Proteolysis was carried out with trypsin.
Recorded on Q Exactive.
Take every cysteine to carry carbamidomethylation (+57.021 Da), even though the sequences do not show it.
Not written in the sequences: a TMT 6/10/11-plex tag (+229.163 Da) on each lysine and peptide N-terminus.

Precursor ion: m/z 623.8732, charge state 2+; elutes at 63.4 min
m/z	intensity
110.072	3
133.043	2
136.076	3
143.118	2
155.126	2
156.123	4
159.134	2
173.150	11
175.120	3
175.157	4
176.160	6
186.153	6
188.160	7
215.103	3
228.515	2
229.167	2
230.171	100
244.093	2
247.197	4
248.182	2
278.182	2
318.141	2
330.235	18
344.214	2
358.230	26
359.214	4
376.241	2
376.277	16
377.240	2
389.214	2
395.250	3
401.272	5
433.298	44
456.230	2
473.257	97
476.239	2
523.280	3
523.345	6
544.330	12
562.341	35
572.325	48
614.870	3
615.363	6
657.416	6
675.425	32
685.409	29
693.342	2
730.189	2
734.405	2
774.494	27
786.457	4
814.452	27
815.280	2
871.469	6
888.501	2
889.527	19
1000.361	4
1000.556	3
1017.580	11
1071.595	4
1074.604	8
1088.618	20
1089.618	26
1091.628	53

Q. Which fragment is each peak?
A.
* 230.171 = tag ion
* 473.257 = b2
* 572.325 = b3
* 433.298 = y2
* 562.341 = y3
* 675.425 = y4
* 685.409 = b4
* 814.452 = b5
* 774.494 = y5
* 358.230 = b1
* 889.527 = y6
* 330.235 = a1
* 376.277 = y1
* 544.330 = a3
* 657.416 = y4-H2O
* 871.469 = b6
* 615.363 = parent-NH3++
* 786.457 = a5
* 614.870 = parent-H2O++
* 215.103 = DV internal
* 456.230 = b2-NH3

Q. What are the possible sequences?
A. QDVIEGK 99%

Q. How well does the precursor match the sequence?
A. The calculated value is m/z 623.8740, and the resulting error is -1.3 ppm.

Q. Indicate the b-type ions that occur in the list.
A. b1, b2, b3, b4, b5 and b6.

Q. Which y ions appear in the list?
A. y1, y2, y3, y4, y5 and y6.

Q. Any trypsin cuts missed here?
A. Missed sites: 0.